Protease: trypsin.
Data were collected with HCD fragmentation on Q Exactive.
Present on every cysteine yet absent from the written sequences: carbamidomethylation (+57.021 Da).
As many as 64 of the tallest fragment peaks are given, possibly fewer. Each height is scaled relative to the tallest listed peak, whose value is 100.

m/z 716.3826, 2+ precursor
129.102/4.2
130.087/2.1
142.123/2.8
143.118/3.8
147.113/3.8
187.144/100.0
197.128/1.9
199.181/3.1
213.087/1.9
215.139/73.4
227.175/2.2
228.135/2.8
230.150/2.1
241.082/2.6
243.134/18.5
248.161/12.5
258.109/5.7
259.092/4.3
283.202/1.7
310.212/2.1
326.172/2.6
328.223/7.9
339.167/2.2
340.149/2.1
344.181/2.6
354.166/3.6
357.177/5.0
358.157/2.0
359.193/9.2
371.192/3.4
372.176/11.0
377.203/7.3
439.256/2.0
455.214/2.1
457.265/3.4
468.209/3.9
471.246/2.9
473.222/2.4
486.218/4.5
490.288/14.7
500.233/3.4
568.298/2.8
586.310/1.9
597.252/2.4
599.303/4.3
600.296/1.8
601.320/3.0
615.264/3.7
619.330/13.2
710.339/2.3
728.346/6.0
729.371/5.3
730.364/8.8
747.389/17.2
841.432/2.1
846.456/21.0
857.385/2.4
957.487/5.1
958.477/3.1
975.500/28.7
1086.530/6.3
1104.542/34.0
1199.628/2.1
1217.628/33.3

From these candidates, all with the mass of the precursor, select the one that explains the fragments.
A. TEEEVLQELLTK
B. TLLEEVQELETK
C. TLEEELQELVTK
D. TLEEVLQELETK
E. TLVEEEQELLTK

B.

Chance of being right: 0.99
Explained peaks:
| m/z | ion |
|---|---|
| 147.113 | y_1 |
| 248.161 | y_2 |
| 377.203 | y_3 |
| 490.288 | y_4 |
| 619.330 | y_5 |
| 747.389 | y_6 |
| 846.456 | y_7 |
| 975.500 | y_8 |
| 1104.542 | y_9 |
| 1217.628 | y_10 |
| 215.139 | b_2 |
| 328.223 | b_3 |
| 457.265 | b_4 |
| 586.310 | b_5 |
| 129.102 | y_1-H2O |
| 130.087 | y_1-NH3 |
| 230.150 | y_2-H2O |
| 359.193 | y_3-H2O |
| 601.320 | y_5-H2O |
| 729.371 | y_6-H2O |
| 730.364 | y_6-NH3 |
| 957.487 | y_8-H2O |
| 958.477 | y_8-NH3 |
| 1086.530 | y_9-H2O |
| 197.128 | b_2-H2O |
| 310.212 | b_3-H2O |
| 439.256 | b_4-H2O |
| 568.298 | b_5-H2O |
| 187.144 | a_2 |
| 199.181 | LL-CO internal |
| 227.175 | LL internal |
| 228.135 | VQ internal |
| 241.082 | EE-H2O internal |
| 243.134 | LE internal |
| 258.109 | QE internal |
| 259.092 | EE internal |
| 326.172 | LET-H2O internal |
| 339.167 | EVQ-H2O internal |
| 344.181 | LET internal |
| 354.166 | LEE-H2O internal |
| 357.177 | EVQ internal |
| 371.192 | QEL internal |
| 372.176 | LEE internal |
| 471.246 | LEEV internal |
| 473.222 | ELET internal |
| 486.218 | EEVQ internal |
| 500.233 | QELE internal |